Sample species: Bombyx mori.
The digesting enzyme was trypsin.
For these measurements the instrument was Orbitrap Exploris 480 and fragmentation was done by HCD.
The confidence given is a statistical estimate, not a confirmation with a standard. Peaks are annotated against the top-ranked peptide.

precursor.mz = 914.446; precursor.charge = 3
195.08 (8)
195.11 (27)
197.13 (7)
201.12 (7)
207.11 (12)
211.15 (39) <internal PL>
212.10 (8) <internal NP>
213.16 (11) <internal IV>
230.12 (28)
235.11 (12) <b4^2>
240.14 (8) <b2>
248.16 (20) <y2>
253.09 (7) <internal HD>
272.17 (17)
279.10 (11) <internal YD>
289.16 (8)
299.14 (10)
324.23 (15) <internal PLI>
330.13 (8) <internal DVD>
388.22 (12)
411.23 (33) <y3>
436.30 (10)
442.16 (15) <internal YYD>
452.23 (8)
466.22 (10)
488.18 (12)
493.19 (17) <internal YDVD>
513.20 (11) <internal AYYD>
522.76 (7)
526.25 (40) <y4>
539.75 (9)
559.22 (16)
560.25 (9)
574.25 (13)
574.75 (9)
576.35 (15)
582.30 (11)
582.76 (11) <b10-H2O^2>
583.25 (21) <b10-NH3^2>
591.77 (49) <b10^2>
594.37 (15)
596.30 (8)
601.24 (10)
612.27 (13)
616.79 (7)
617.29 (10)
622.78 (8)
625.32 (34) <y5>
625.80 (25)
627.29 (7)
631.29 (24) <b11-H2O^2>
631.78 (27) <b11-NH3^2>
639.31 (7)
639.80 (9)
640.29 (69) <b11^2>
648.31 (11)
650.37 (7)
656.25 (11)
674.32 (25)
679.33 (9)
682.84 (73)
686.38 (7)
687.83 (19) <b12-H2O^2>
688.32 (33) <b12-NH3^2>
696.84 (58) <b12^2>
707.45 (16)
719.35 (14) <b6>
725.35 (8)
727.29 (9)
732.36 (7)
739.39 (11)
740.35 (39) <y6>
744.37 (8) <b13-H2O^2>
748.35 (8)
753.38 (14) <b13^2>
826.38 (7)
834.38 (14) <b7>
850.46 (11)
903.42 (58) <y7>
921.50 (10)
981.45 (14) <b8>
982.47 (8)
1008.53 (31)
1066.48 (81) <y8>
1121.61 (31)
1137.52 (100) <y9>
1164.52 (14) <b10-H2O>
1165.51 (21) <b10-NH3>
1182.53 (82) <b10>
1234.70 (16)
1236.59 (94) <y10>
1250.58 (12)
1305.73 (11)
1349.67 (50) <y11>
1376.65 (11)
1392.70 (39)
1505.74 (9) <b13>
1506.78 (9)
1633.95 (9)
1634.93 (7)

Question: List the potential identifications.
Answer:
- [-17.0265]-QKDNIHDFSNPLIVAYYDVDYTK, 0.99

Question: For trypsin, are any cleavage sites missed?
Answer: Total missed: 1 (after K2).

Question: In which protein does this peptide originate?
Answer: Protein disulfide-isomerase (erp57, Q587N3), residues 243 to 265.

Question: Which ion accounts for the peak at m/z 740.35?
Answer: The peak at m/z 740.35 is y6: the last 6 residues (DVDYTK), charge 1+.